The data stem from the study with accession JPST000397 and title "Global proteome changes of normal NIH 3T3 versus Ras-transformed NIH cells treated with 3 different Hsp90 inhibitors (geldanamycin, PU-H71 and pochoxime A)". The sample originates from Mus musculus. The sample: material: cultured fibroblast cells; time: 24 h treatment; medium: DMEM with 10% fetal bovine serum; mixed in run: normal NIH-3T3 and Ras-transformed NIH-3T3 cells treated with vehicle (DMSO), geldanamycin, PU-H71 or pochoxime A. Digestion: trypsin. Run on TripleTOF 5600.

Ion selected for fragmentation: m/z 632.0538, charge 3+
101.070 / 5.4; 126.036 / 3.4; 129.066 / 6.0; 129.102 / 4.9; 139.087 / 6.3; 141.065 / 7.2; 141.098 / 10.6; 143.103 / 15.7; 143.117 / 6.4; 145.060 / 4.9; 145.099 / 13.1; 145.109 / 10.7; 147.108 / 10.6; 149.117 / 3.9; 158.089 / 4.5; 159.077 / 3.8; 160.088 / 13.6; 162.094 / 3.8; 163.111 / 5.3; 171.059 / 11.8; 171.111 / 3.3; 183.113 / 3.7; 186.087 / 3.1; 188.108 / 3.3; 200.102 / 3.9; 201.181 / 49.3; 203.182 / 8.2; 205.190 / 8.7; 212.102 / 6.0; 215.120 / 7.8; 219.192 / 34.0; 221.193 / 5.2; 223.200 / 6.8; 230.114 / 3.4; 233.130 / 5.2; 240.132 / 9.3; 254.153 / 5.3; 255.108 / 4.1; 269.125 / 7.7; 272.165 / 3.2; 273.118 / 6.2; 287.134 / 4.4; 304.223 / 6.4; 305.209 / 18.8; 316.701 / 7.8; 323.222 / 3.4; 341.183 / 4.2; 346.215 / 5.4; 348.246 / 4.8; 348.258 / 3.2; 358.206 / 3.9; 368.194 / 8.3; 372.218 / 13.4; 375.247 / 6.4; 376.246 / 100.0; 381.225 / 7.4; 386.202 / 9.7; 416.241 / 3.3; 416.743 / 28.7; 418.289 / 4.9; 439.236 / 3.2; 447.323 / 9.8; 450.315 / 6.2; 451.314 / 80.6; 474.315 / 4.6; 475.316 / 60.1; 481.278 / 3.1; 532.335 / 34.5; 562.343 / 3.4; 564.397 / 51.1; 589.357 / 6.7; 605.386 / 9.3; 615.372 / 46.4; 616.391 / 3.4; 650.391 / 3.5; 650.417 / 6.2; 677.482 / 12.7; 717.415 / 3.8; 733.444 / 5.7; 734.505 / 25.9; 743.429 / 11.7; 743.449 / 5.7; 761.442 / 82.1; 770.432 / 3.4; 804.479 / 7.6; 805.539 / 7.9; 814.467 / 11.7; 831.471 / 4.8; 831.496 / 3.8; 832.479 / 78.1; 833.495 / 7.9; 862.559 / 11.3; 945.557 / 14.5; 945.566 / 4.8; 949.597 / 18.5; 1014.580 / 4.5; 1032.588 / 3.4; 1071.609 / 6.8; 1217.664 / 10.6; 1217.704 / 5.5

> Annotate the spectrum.
  451.314 y1 +K(+304.21)
  564.397 y2 +L
  677.482 y3 +L
  734.505 y4 +G
  805.539 y5 +A
  862.559 y6 +G
  949.597 y7 +S
  376.246 b1 +(+304.21)-A
  475.316 b2 +V
  532.335 b3 +G
  761.442 b5 +TQ
  832.479 b6 +A
  945.566 b7 +L
  1032.588 b8 +S
  1217.664 b11 +GAG
  615.372 b4-H2O
  743.429 b5-H2O
  814.467 b6-H2O
  1014.580 b8-H2O
  1071.609 b9-H2O
  348.258 a1
  447.323 a2
  733.444 a5
  804.479 a6
  129.066 int(GA)
  141.065 int(GT-H2O)
  143.117 int(GL-CO)
  145.060 int(SG)
  159.077 int(GT)
  171.111 int(GL)
  186.087 int(GAG)
  200.102 int(QA)
  212.102 int(TQ-H2O)
  230.114 int(TQ)
  269.125 int(GTQ-H2O)
  273.118 int(SGAG)
  287.134 int(GTQ)
  386.202 int(VGTQ)
  101.070 imm. Q
  305.209 intact tag

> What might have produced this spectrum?
(+304.21)-AVGTQALSGAGLLK(+304.21) [near certain, 99%]

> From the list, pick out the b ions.
b1, b2, b3, b5, b6, b7, b8 and b11.

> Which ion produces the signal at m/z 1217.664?
The ion b11 gives the peak at m/z 1217.664; it corresponds to the first 11 residues (AVGTQALSGAG), charge 1+.

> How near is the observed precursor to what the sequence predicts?
-6.0 ppm, based on a calculated m/z of 632.0576.

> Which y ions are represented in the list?
y1, y2, y3, y4, y5, y6 and y7.